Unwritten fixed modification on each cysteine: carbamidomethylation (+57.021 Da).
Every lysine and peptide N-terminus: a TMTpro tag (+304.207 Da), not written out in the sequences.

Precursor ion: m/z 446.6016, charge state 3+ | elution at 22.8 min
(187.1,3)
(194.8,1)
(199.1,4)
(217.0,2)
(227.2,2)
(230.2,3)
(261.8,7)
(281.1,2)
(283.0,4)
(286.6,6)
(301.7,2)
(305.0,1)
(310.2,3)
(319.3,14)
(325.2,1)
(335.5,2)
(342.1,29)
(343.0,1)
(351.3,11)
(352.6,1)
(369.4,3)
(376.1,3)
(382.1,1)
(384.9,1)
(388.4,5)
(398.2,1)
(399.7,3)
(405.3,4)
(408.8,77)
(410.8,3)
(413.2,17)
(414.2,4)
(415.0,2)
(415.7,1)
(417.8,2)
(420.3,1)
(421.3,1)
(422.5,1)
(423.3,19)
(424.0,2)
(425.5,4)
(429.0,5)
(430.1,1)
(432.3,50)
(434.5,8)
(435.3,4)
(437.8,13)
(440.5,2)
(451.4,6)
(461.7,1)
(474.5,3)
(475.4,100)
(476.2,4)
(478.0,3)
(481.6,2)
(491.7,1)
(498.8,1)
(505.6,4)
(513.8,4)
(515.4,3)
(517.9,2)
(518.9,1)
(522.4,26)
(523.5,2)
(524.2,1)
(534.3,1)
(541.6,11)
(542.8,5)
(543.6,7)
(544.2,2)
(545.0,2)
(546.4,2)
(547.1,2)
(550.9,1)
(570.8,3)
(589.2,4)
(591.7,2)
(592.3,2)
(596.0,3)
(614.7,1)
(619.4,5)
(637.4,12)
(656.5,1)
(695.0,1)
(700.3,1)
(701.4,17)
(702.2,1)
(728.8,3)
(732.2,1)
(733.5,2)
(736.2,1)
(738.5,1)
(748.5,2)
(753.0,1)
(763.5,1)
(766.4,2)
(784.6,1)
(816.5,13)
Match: AVPEDAK - 0.99
Mods: only the fixed ones | Formula: C47[13C]14H102N10[15N]4O18 | Calculated monoisotopic mass: 1336.7848 Da | Bonds covered: 5 of 6 | Residues whose order the peaks leave open: A1-V2
Peak labels: 319.3 = y3^2+, 351.3 = b4^2+, 408.8 = b5^2+, 423.3 = y5-H2O^2+, 432.3 = y5^2+, 451.4 = y1, 475.4 = b2, 522.4 = y2, 523.5 = y2 isotope, 619.4 = y3-H2O, 637.4 = y3, 701.4 = b4, 702.2 = b4 isotope, 766.4 = y4, 816.5 = b5

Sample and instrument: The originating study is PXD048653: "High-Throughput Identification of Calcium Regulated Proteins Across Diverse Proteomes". Source species: Homo sapiens. Sample details: strain: HEK293T; material: cell lysate, soluble fraction after heating; treatment: thermal gradient 42-62 °C (PISA); fraction: 2. The protein sample was treated with trypsin for digestion. The spectra come from Orbitrap Eclipse, and fragmentation was by CID. MS2 resolution: low (0.5 m/z tolerance).